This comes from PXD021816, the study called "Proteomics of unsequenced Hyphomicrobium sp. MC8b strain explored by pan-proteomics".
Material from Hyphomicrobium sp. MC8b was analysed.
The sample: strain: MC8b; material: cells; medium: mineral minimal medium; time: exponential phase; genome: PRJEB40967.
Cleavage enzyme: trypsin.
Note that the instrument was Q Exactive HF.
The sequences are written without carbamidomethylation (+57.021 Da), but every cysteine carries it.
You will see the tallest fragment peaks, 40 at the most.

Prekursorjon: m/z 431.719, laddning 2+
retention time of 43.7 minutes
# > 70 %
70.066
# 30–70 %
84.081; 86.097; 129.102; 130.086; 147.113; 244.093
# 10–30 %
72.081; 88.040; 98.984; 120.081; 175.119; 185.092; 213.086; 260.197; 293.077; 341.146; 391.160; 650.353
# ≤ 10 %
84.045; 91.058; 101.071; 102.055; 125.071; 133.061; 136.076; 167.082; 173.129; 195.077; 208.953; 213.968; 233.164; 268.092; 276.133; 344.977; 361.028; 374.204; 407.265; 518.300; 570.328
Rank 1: DPDQFLK
How sure: very high, 98%
PTMs: none
Chemical formula: C39H59N9O13
Monoisotopic mass: 861.4232 Da
Share of listed intensity explained: 80%
Bonds covered: 5 of 6
Peak identities: 147.113 (y1) | 260.197 (y2) | 407.265 (y3) | 650.353 (y5) | 374.204 (y6 2+) | 213.086 (b2) | 129.102 (y1-H2O) | 130.086 (y1-NH3) | 518.300 (y4-NH3) | 195.077 (b2-H2O) | 88.040 (a1) | 185.092 (a2) | 244.093 (DQ internal) | 276.133 (QF internal) | 341.146 (PDQ internal) | 391.160 (DQF internal) | 70.066 (imm. P) | 84.045 (imm. Q-NH3) | 84.081 (imm. K-NH3) | 86.097 (imm. L/I) | 101.071 (imm. Q) | 120.081 (imm. F)